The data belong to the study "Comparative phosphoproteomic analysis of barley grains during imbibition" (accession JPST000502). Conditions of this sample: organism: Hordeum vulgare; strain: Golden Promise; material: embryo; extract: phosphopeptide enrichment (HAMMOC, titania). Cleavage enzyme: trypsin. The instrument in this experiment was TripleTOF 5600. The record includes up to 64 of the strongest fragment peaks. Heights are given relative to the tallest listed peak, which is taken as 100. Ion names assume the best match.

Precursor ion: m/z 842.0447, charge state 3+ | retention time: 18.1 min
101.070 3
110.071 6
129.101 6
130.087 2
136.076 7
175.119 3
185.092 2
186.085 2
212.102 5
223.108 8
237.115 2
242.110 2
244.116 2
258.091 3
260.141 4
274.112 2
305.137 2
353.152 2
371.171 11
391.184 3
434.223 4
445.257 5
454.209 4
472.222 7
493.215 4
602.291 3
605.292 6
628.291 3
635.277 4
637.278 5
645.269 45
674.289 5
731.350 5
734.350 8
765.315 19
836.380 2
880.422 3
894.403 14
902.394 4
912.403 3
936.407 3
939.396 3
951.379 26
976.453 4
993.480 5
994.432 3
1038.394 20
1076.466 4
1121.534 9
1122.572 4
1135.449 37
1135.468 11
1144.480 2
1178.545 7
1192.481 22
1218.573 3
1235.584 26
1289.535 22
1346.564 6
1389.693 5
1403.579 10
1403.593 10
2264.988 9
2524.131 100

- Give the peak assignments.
  175.119  y1
445.257  y4
605.292  y5
765.315  y6
951.379  y8
1038.394  y9
1135.468  y10
1192.481  y11
1289.535  y12
645.269  y12^2+
1346.564  y13
1403.579  y14
2264.988  y21
260.141  b2
731.350  b6
993.480  b8
1121.534  b9
1235.584  b11
880.422  b17^2+
939.396  y18-NH3^2+
976.453  b8-NH3
1218.573  b11-NH3
836.380  p-NH3^3+
2524.131  p
185.092  internal-PS
212.102  internal-GGP
258.091  internal-PC(+57.02)
371.171  internal-PC(+57.02)L
472.222  internal-PC(+57.02)LT
734.350  internal-PC(+57.02)LTYV
101.070  imm(Q)
136.076  imm(Y)

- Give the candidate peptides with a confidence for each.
  #1 MKPC(+57.02)LTYVQGGPGPSGEC(+57.02)C(+57.02)NGVR - almost certain, 99%

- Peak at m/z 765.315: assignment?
  You are looking at y6 at m/z 765.315, which corresponds to the last 6 residues (CCNGVR), charge 1+.

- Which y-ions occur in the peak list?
  y1, y4, y5, y6, y8, y9, y10, y11, y12, y13, y14 and y21.